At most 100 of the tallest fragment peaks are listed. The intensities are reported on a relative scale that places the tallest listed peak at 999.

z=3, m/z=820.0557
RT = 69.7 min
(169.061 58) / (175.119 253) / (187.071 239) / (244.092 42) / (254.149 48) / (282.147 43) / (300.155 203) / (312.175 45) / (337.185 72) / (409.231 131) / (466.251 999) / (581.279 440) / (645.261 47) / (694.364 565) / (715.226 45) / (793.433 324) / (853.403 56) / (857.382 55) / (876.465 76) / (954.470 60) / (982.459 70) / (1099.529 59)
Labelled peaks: y1 175.12, y2 312.18, y3 409.23, y4 466.25, y5 581.28, y6 694.36, y7 793.43, b2 187.07, b3 300.16, b9 954.47, y8-CH4SO 876.47, b2-H2O 169.06, b3-H2O 282.15, b10-H2O 1099.53, internal-DQ 244.09
Peptide candidates:
1. EGLMTTIHAYTGDQM[Oxidation]VLDGPHR	70%
2. EGLM[Oxidation]TTIHAYTGDQMVLDGPHR	15%
The site of the modification is ambiguous.
Protein: Glyceraldehyde-3-phosphate dehydrogenase (gapC, Q8DVV3)
Location: 173-194
Organism: Streptococcus mutans
Observed mass: 2457.145 Da

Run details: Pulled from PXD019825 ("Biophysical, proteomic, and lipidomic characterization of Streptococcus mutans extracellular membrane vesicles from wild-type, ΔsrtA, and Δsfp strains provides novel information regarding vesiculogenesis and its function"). Sample origin: Streptococcus mutans serotype C. The enzyme used for digestion was trypsin. Instrument for these spectra: Q Exactive HF.